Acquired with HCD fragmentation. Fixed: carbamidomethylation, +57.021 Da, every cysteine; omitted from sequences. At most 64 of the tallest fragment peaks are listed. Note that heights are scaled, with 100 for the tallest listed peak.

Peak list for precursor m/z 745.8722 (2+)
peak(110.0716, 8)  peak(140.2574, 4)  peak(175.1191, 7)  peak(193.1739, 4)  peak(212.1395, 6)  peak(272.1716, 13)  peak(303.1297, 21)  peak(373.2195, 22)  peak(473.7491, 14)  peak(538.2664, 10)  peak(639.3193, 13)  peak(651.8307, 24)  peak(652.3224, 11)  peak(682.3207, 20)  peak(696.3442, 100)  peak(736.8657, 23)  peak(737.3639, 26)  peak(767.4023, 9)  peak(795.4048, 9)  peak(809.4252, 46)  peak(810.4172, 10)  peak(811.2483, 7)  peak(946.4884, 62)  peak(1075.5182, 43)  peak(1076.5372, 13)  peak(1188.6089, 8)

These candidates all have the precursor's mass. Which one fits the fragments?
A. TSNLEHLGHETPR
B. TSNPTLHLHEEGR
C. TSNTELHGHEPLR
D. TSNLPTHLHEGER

Answer: A, TSNLEHLGHETPR.

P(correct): 99%
Fragment annotation: 696.3442: y6, 946.4884: y8, 809.4252: y7, 1075.5182: y9, 737.3639: precursor-NH3++, 651.8307: y11++, 736.8657: precursor-H2O++, 373.2195: y3, 303.1297: b3, 682.3207: b6, 473.7491: y8++, 272.1716: y2, 639.3193: y5, 538.2664: y9++, 795.4048: b7, 767.4023: a7, 1188.6089: y10, 110.0716: H immonium, 175.1191: y1